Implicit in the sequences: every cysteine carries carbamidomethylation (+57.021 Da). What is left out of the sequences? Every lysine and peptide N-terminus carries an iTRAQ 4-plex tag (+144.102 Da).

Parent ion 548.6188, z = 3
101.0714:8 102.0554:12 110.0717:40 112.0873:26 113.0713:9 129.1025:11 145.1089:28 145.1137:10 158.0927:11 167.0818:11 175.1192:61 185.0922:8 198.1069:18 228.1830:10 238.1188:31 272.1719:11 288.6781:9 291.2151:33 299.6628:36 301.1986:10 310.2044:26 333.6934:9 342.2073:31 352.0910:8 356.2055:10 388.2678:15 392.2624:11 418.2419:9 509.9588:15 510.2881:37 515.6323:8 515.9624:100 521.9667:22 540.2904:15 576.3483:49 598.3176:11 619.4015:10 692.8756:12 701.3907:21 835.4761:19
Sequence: RNNS(+79.97)ISEAKTR
Confidence: 0.90
Other contenders: n/a
Monoisotopic mass: 1642.8396 Da | Explained intensity: 44% | Backbone bonds with an ion: 3 of 10 | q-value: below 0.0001 | Protein match: 1-phosphatidylinositol 4,5-bisphosphate phosphodiesterase beta-3 (Plcb3, P51432) | Residues: 1102-1112 | Order not fixed by the main ion series: R1-I5, S6-E7, A8-T10
Peaks accounted for: 102.0554 imm. E, 112.0873 imm. R-NH3, 145.1089 whole tag, 158.0927 y1-NH3, 175.1192 y1, 299.6628 b4-H3PO4(2+), 301.1986 y4-H2O(2+), 310.2044 y4(2+), 356.2055 b5-H3PO4(2+), 418.2419 y6(2+), 515.9624 parent-H3PO4(3+), 598.3176 b4-H3PO4, 619.4015 y4, 835.4761 y6

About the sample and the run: Sample from Mus musculus. The protease here was trypsin. Analysis was carried out on Q Exactive.